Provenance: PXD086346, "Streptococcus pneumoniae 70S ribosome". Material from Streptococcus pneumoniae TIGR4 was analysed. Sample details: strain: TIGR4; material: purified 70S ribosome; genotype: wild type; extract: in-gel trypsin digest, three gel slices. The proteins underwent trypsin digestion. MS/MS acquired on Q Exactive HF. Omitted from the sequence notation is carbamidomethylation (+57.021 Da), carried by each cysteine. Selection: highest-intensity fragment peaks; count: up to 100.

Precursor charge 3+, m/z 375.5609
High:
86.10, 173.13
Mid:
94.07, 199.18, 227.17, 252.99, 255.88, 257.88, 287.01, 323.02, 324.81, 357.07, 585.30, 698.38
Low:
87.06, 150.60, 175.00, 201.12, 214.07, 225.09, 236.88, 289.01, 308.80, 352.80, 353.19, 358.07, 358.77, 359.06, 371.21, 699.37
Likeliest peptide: SLLILVDHSK
Confidence: high
PTMs: none; Formula: C51H89N13O15; Mass error: +0.7 ppm; Bonds covered: 4 of 9; Measured neutral mass: 1123.661 Da; Stretches of unproven order: S1-L2, V6-D7, H8-K10
Explained peaks:
173.13 a2
86.10 immonium L/I
199.18 int(LL-CO)
698.38 y6
227.17 int(LL)
585.30 y5
371.21 y3
201.12 b2
353.19 y3-H2O